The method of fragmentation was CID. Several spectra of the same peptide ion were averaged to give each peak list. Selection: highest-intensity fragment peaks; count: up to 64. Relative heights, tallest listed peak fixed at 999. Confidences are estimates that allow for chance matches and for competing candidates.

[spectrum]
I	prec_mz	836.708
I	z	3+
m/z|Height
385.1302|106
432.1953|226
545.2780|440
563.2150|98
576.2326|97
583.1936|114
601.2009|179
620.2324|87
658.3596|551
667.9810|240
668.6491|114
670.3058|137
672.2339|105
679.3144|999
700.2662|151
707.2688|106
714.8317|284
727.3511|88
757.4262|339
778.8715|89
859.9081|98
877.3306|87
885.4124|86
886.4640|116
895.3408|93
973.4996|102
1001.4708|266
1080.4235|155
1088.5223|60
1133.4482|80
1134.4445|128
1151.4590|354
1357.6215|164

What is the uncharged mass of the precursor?
Mass (neutral) 2507.102 Da, computed as (m/z − 1.00728) × 3.

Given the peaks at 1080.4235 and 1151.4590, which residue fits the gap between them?
The gap equals 71.0355 and corresponds to alanine (A), which has a residue mass of 71.0371.

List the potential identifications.
WNFDGSSTGQAPGDDSEVILC[+57.0215]PR
Posterior probability: 0.99

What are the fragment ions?
ion	m/z
PGDD internal	385.13
y3	432.20
y4	545.28
b4	563.22
PGDDSE internal	601.20
b5	620.23
y5	658.36
y12-18^2	670.31
y12^2	679.31
b6	707.27
y13^2	714.83
y6	757.43
b8-18	877.33
y7	886.46
b8	895.34
y8	973.50
b10	1080.42
y9	1088.52
b11-18	1133.45
b11	1151.46
y12	1357.62

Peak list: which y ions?
y3, y4, y5, y6, y7, y8, y9, y12 and y13.

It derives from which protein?
Glutamine synthetase root isozyme 2 (GLN2, P38560), residues 53 to 75.

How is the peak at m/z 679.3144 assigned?
The ion at m/z 679.3144 is y12^2, corresponding to the last 12 residues (PGDDSEVILCPR), charge 2+.